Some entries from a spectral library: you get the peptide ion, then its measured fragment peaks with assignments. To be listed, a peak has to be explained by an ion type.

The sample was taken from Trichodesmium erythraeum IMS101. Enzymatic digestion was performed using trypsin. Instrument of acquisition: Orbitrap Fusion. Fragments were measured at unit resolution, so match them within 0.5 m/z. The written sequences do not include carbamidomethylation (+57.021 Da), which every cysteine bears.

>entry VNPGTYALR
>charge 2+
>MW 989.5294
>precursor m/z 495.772
136.1  86 (imm Y)
157.1  36 (y1-H2O)
175.1  169 (y1)
186.1  43 (a2)
197.0  122 (b2-NH3)
214.1  114 (b2)
342.1  35 (y3-NH3)
359.1  138 (y3)
380.1  96 (y7-H2O^2)
389.1  212 (y7^2)
522.2  147 (y4)
523.2  57 (y4 isotope)
623.3  207 (y5)
624.3  83 (y5 isotope)
662.3  84 (y6-H2O)
680.3  485 (y6)
681.3  180 (y6 isotope)
759.3  50 (y7-H2O)
760.3  81 (y7-NH3)
777.3  999 (y7)
891.4  44 (y8)
Conf.: 0.99